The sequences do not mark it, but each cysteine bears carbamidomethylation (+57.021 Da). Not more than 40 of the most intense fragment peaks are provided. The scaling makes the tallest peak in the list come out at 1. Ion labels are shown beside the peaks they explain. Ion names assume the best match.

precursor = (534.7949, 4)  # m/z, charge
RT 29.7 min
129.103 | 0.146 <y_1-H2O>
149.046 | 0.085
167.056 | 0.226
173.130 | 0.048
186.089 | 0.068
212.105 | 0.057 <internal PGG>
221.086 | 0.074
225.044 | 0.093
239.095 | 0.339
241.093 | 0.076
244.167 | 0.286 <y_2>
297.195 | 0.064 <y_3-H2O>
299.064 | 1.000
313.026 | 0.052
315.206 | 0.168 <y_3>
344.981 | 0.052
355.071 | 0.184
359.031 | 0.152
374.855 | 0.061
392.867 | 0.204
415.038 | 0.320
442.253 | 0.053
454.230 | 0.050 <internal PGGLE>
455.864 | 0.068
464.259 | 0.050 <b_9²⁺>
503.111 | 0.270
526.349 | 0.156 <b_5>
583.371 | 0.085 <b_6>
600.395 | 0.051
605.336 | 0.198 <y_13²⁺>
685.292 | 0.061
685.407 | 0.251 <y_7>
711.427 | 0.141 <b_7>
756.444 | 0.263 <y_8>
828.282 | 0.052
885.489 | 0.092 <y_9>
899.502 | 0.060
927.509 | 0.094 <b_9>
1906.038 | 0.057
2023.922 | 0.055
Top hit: KRAAVGQESPGGLEAGNAKAPK
How sure: strong
Lower-ranked matches: none close
Elemental formula: C90H154N30O30
Precursor mass error: +2.7 ppm
Protein: Sister chromatid cohesion protein PDS5 homolog A (PDS5A, Q29RF7)
Location: 1297-1318

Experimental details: Taxon: Homo sapiens. Digestion was done with trypsin. MS2 fragmentation method: HCD.